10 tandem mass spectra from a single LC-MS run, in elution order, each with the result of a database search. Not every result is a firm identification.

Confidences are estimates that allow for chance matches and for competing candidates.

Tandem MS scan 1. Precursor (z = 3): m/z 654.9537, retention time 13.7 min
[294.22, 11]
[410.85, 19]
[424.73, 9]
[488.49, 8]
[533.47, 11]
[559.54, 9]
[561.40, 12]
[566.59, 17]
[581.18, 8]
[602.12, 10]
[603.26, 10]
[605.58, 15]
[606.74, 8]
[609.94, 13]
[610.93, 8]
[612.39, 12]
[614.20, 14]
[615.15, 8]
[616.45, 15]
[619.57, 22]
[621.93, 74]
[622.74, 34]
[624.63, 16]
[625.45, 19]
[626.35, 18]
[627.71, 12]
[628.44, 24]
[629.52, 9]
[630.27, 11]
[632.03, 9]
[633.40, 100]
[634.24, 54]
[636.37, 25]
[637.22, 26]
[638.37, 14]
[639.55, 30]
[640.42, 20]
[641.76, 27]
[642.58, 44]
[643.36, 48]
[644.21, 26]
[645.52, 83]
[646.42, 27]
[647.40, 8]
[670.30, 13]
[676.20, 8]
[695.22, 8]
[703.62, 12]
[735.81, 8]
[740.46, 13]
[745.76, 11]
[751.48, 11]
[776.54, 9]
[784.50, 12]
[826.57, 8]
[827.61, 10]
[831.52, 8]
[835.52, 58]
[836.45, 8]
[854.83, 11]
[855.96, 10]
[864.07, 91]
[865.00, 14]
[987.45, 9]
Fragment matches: y15+++ (621.93), y14++ (835.52), y5 (625.45), b4 (614.20), y6 (740.46), b10++ (612.39), b2 (294.22), y8 (987.45), b6++ (424.73)
Peptide matches:
* VH[Carbamidomethyl]C[Carbamidomethyl]C[Carbamidomethyl]PHGASC[Carbamidomethyl]DLVHTR (very low)
* [Carbamidomethyl]-VHC[Carbamidomethyl]C[Carbamidomethyl]PHGASC[Carbamidomethyl]DLVHTR (very low)

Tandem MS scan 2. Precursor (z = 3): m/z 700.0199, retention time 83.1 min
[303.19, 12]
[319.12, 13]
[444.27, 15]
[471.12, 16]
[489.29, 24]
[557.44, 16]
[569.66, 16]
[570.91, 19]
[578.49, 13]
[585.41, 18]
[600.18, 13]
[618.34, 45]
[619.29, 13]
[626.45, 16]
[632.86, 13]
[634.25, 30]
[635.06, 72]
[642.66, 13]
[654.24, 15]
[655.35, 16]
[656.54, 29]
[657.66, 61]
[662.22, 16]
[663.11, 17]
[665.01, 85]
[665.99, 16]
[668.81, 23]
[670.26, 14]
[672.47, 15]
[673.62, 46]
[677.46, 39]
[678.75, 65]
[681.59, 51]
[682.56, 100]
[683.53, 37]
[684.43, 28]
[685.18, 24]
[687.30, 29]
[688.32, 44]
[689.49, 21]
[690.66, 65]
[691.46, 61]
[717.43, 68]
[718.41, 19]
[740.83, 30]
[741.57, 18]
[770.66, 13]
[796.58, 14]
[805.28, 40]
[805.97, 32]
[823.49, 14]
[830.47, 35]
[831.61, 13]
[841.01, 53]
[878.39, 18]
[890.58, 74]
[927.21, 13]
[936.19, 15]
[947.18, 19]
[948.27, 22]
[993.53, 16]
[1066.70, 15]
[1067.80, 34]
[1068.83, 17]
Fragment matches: b15++ (890.58), b10++ (635.06), y7 (717.43), y17+++ (657.66), b14++ (841.01), y6 (618.34), b13++ (805.28), y8 (830.47), b12++ (740.83), y5 (489.29), b16++ (948.27), b9++ (570.91), y7 iso1 (718.41), b7 (878.39), b8 (993.53), y3 (319.12), y8 iso1 (831.61), y6 iso1 (619.29)
Peptide matches:
* [Carbamidomethyl]-ALHEQEIDFQLVEAVDGK (very low)
* ALH[Carbamidomethyl]EQEIDFQLVEAVDGK (very low)
* ALHE[Carbamidomethyl]QEIDFQLVEAVDGK (very low)
* ALHEQE[Carbamidomethyl]IDFQLVEAVDGK (very low)

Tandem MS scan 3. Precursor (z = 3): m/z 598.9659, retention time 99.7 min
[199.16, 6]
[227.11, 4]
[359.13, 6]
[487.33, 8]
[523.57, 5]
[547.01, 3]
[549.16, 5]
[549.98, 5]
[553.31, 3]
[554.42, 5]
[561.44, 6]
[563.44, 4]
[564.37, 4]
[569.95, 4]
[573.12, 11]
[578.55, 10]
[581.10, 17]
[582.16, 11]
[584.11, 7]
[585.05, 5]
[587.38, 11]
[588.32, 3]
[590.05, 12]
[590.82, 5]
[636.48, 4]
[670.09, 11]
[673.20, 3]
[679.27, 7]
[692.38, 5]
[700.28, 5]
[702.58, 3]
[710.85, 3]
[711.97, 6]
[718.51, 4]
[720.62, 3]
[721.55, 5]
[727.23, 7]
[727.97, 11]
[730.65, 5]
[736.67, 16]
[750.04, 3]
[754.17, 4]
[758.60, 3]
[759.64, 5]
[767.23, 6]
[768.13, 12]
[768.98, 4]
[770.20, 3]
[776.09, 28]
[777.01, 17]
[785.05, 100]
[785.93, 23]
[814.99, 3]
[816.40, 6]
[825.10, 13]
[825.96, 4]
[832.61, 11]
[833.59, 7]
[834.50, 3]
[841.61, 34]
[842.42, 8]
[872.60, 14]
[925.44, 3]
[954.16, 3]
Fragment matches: y14++ (785.05), y15++ (841.61), y14-H2O++ (776.09), b15++ (825.10), b14++ (768.13), y15-H2O++ (832.61), y12++ (670.09), a2 (199.16), b2 (227.11), y6 (702.58)
Peptide matches:
* LLDDNGNIAEELSILK and a calcium ion in place of two protons (+37.947 Da), position not fixed by the fragments (low)

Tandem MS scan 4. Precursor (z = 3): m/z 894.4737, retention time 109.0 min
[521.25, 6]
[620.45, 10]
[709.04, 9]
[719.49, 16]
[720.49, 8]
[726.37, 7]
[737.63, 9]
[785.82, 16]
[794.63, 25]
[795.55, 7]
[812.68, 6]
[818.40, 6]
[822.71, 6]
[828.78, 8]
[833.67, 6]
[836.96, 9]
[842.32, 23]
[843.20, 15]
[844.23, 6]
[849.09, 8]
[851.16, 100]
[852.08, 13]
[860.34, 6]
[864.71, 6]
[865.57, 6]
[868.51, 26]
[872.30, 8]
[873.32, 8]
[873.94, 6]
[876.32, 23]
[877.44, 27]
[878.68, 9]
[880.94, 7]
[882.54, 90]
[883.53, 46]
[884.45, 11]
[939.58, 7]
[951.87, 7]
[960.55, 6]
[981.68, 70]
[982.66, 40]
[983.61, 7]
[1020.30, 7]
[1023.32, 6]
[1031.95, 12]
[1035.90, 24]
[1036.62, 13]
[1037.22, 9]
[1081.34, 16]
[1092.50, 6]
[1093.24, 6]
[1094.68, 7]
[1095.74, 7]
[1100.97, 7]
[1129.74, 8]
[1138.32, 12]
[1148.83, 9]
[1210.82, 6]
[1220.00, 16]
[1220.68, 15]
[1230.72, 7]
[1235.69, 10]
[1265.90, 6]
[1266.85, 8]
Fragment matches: b16++ (851.16), y7 (882.54), y8 (981.68), y7 iso1 (883.53), y8 iso1 (982.66), b15++ (794.63), y15++ (876.32), y6 (719.49), b22++ (1220.00), b20++ (1081.34), b21++ (1138.32), b19++ (1031.95), y5 (620.45), b14++ (737.63), b13++ (709.04), y6 iso1 (720.49), y9 (1094.68), y12++ (726.37), b12 (1230.72), y11 (1265.90), y7-NH3 (865.57), y4 (521.25), y17++ (960.55), b8 (833.67)
Peptide matches:
* LVEGILHAPD[Carbamidomethyl]AGWGNLVYVVNYPK (very low)
* [Carbamidomethyl]-LVEGILHAPDAGWGNLVYVVNYPK (very low)
* LVEGILH[Carbamidomethyl]APDAGWGNLVYVVNYPK (very low)

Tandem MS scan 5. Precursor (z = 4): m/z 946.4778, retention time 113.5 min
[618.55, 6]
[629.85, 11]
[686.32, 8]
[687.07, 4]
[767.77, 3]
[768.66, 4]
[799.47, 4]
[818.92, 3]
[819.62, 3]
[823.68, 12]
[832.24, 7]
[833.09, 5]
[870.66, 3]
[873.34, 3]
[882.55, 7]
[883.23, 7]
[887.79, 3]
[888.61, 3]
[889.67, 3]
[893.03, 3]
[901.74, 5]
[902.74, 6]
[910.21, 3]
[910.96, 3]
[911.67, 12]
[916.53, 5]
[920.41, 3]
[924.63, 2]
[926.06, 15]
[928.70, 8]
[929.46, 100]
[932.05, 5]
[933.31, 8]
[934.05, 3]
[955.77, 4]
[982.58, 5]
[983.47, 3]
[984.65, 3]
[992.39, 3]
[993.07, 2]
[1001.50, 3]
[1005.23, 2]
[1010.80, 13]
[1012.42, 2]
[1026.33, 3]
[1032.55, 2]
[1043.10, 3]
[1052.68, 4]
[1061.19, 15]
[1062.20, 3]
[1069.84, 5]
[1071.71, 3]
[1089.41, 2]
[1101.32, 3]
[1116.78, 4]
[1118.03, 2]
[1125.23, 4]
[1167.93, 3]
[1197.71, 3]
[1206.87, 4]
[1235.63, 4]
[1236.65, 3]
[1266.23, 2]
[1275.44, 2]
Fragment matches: y17-H2O++ (929.46), y20++ (1061.19), y19++ (1010.80), y15++ (823.68), b10++ (629.85), y11 (1235.63), y7 (799.47), y11 iso1 (1236.65)
Peptide matches:
* [Carbamidomethyl]-VHPLHDFILELYQTGSTEPVDVPPELC[Carbamidomethyl]HGIQGK (very low)
* VHPLH[Carbamidomethyl]DFILELYQTGSTEPVDVPPELC[Carbamidomethyl]HGIQGK (very low)
* VH[Carbamidomethyl]PLHDFILELYQTGSTEPVDVPPELC[Carbamidomethyl]HGIQGK (very low)

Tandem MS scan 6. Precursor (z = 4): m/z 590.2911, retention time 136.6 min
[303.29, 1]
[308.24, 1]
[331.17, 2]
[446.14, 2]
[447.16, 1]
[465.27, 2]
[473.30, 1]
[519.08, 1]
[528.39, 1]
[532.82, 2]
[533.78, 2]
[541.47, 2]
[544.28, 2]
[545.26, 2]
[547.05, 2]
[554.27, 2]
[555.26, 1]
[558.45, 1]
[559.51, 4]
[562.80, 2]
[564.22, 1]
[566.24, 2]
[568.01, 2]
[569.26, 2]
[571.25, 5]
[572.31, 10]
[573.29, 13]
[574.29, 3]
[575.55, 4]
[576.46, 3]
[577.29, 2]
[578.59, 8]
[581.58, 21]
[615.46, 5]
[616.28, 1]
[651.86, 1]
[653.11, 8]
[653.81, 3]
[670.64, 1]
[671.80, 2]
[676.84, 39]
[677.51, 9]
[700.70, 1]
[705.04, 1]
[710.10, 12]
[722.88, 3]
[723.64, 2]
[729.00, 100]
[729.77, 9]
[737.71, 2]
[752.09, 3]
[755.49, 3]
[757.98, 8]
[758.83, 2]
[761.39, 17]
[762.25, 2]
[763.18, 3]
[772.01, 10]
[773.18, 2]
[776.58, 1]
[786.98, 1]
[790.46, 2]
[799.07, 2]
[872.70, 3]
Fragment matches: none
Peptide matches: no reliable match

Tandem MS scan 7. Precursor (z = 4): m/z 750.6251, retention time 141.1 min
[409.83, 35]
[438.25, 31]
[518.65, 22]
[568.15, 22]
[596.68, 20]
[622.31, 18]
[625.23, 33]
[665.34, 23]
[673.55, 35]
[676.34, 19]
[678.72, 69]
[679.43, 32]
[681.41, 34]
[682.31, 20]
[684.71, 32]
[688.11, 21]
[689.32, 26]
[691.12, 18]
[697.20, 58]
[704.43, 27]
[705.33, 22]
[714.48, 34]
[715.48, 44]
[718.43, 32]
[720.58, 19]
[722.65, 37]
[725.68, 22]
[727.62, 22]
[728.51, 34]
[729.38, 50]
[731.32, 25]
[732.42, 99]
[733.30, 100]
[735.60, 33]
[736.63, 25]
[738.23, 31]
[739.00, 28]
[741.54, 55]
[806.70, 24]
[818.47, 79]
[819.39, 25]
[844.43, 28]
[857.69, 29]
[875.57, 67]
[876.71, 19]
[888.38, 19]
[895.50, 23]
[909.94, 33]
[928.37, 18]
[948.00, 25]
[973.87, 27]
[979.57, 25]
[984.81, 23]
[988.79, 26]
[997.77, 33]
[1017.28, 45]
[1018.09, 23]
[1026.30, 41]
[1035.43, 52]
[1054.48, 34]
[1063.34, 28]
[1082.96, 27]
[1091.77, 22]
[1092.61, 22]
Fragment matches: none
Peptide matches: no confident match

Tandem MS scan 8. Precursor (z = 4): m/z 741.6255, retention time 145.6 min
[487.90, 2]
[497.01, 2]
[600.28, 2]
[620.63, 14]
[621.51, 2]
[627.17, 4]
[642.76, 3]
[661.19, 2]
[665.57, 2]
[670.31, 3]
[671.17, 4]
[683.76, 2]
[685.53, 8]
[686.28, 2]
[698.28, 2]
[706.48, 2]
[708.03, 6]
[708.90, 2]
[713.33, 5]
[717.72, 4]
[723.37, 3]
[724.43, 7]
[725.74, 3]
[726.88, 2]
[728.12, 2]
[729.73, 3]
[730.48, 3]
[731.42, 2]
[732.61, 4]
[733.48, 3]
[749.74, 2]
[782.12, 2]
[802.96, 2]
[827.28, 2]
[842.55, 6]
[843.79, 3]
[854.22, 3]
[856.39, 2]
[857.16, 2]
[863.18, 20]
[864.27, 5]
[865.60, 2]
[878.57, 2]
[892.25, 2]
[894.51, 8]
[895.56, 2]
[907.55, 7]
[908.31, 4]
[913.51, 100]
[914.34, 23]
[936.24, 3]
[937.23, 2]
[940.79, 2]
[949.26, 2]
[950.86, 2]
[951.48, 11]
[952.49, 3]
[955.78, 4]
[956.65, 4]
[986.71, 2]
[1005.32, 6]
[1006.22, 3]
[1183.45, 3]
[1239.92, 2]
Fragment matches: y23+++ (913.51), b15++ (863.18), y10++ or y15+++ (620.63), y7 (842.55), y8 (955.78), y16++ (986.71)
Peptide matches:
* IIGPLEDSELFNQDDFHLLENIILK plus a potassium ion in place of a proton (+37.956 Da), site not determined (high)

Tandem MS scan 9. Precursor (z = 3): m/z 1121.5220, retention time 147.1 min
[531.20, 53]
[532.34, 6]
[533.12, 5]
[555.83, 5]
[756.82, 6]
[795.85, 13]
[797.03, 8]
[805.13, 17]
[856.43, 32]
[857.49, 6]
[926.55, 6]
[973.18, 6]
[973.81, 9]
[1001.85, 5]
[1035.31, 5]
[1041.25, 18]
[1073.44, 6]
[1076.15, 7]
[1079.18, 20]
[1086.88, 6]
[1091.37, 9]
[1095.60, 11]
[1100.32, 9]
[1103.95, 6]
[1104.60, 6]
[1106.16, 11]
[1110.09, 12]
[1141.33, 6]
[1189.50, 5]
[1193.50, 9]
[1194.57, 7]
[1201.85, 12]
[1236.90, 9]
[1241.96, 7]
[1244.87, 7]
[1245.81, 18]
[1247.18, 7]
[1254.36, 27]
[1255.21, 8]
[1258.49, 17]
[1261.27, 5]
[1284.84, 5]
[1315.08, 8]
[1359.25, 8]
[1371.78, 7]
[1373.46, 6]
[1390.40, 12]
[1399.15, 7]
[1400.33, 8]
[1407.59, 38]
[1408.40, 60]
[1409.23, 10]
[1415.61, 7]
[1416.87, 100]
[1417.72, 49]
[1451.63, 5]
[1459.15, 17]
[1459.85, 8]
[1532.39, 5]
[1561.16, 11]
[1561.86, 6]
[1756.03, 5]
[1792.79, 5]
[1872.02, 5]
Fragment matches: b25++ (1416.87), y4 (531.20), b25-H2O++ (1407.59), y7 (856.43), b22++ (1254.36), y21++ (1258.49), b14++ (805.13), y25++ (1459.15), b14-H2O++ (795.85), y20++ (1201.85), y27++ (1561.16), y22++ (1315.08), b24++ (1359.25), y23++ (1371.78), y7 iso1 (857.49), b20++ (1141.33), b10-NH3 (1104.60), y4 iso1 (532.34), y26++ (1532.39)
Peptide matches:
* ELGFSSNLLC[Carbamidomethyl]SSC[Carbamidomethyl]DLLGQFNLLPLDPVC[Carbamidomethyl]R, carrying a calcium ion in place of two protons (+37.947 Da) at an undetermined site (low)

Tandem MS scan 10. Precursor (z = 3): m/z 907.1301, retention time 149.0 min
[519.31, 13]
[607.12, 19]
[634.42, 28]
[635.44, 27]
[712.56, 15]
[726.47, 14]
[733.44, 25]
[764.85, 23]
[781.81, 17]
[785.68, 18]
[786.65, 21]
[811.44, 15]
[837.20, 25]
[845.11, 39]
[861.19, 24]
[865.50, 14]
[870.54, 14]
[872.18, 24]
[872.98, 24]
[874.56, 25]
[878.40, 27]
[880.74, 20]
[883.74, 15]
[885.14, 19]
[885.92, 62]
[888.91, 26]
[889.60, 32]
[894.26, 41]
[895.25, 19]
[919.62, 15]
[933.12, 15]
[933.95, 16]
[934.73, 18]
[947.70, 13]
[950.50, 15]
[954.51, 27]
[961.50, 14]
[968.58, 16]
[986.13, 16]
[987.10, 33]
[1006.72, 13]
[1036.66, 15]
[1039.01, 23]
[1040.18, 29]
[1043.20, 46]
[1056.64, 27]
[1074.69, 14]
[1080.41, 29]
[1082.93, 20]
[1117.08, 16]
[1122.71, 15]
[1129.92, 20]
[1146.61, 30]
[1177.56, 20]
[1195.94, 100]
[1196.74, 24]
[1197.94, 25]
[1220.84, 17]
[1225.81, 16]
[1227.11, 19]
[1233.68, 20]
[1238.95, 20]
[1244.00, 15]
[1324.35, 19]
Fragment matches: none
Peptide matches: no peptide assigned

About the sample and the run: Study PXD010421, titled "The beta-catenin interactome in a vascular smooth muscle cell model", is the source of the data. The sample material stems from Rattus norvegicus. The digesting enzyme was trypsin. Spectra from LTQ Orbitrap Elite, fragmentation method CID. MS2 resolution: low (0.5 m/z tolerance).